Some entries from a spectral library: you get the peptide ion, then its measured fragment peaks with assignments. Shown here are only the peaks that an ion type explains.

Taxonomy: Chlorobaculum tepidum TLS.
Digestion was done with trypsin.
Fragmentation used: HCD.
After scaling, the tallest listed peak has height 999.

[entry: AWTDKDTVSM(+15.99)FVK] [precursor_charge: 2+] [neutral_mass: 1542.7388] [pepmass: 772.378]
- mass=230.129;height=877 [a2]
- mass=246.181;height=243 [y2]
- mass=258.124;height=999 [b2]
- mass=345.178;height=150 [TDK internal]
- mass=359.172;height=164 [b3]
- mass=382.143;height=109 [SM(+15.99)F internal]
- mass=393.251;height=225 [y3]
- mass=460.204;height=164 [TDKD internal]
- mass=476.286;height=149 [y4-CH4SO]
- mass=535.783;height=110 [y9 2+]
- mass=563.319;height=327 [y5-CH4SO]
- mass=611.823;height=172 [y11-CH4SO 2+]
- mass=627.317;height=217 [y5]
- mass=634.815;height=160 [y11-H2O 2+]
- mass=643.818;height=285 [y11 2+]
- mass=662.391;height=155 [y6-CH4SO]
- mass=726.383;height=185 [y6]
- mass=740.378;height=400 [precursor-CH4SO 2+]
- mass=763.435;height=226 [y7-CH4SO]
- mass=827.433;height=296 [y7]
- mass=878.461;height=505 [y8-CH4SO]
- mass=917.431;height=142 [b8]
- mass=942.459;height=465 [y8]
- mass=986.456;height=151 [b9-H2O]
- mass=1006.557;height=291 [y9-CH4SO]
- mass=1052.545;height=113 [y9-H2O]
- mass=1070.559;height=187 [y9]
- mass=1121.582;height=307 [y10-CH4SO]
- mass=1151.499;height=183 [b10]
- mass=1185.579;height=210 [y10]
- mass=1222.632;height=618 [y11-CH4SO]
- mass=1286.630;height=429 [y11]
Match probability: 99%

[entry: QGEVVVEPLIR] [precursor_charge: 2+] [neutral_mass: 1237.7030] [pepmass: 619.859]
- mass=186.087;height=125 [b2]
- mass=187.072;height=24 [GE internal]
- mass=199.144;height=32 [VV internal]
- mass=211.144;height=17 [PL internal]
- mass=229.118;height=41 [EV internal]
- mass=271.176;height=36 [y2-NH3]
- mass=286.139;height=29 [GEV internal]
- mass=288.204;height=21 [y2]
- mass=297.119;height=197 [b3-H2O]
- mass=298.104;height=235 [b3-NH3]
- mass=315.130;height=279 [b3]
- mass=386.204;height=22 [a4]
- mass=396.188;height=159 [b4-H2O]
- mass=397.172;height=256 [b4-NH3]
- mass=414.199;height=64 [b4]
- mass=481.313;height=74 [y4-NH3]
- mass=495.257;height=62 [b5-H2O]
- mass=496.239;height=82 [b5-NH3]
- mass=498.340;height=592 [y4]
- mass=609.373;height=35 [y5-H2O]
- mass=610.358;height=23 [y5-NH3]
- mass=610.854;height=499 [precursor-H2O 2+]
- mass=627.383;height=295 [y5]
- mass=723.369;height=36 [b7-H2O]
- mass=726.451;height=951 [y6]
- mass=825.519;height=999 [y7]
- mass=924.587;height=457 [y8]
- mass=1053.630;height=216 [y9]
- mass=1110.652;height=139 [y10]
Match probability: 99%

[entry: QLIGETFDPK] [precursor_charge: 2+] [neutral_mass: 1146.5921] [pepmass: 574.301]
- mass=214.155;height=320 [a2]
- mass=224.139;height=150 [b2-H2O]
- mass=225.124;height=32 [b2-NH3]
- mass=226.155;height=134 [y2-H2O]
- mass=227.139;height=20 [y2-NH3]
- mass=242.150;height=125 [b2]
- mass=244.165;height=999 [y2]
- mass=270.109;height=29 [GET-H2O internal]
- mass=284.196;height=19 [LIG internal]
- mass=288.119;height=54 [GET internal]
- mass=300.155;height=33 [IGE internal]
- mass=337.223;height=47 [b3-H2O]
- mass=338.208;height=52 [b3-NH3]
- mass=355.233;height=41 [b3]
- mass=359.193;height=46 [y3]
- mass=364.151;height=36 [TFD internal]
- mass=395.228;height=28 [b4-NH3]
- mass=506.262;height=47 [y4]
- mass=523.288;height=37 [b5-H2O]
- mass=565.299;height=46 [precursor-H2O 2+]
- mass=607.310;height=84 [y5]
- mass=624.336;height=32 [b6-H2O]
- mass=736.357;height=25 [y6]
- mass=793.374;height=294 [y7]
- mass=886.433;height=239 [b8-H2O]
- mass=906.458;height=168 [y8]
Match probability: 99%